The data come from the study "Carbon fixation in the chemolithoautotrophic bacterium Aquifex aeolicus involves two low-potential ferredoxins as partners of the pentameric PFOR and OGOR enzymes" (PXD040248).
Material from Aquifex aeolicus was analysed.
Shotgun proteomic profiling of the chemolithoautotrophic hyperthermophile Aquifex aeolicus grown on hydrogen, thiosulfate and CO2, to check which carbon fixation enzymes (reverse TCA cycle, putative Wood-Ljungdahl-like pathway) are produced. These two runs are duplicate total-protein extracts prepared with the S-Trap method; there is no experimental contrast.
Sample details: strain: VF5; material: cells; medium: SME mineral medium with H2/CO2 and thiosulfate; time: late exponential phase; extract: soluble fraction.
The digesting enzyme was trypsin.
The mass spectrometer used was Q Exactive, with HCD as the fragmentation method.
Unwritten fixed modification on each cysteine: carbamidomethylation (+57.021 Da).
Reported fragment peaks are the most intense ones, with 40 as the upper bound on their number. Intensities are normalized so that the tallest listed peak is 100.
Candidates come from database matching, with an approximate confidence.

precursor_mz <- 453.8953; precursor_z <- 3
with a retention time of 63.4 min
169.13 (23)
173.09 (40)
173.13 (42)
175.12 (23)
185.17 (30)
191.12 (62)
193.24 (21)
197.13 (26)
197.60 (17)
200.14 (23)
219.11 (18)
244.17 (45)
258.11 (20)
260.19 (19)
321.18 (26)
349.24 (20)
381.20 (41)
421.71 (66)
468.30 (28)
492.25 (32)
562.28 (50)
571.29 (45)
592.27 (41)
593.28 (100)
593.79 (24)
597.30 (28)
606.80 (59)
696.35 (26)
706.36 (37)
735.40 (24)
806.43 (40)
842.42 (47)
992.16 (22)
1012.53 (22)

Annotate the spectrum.
191.12 a(2)
219.11 b(2)
244.17 y(2)
258.11 AEG internal
421.71 y(7)++
562.28 y(10)-H2O++
571.29 y(10)++
592.27 y(5)
606.80 y(11)++
842.42 y(7)
1012.53 y(9)

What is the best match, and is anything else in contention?
FAEGIHITCSPK (0.99)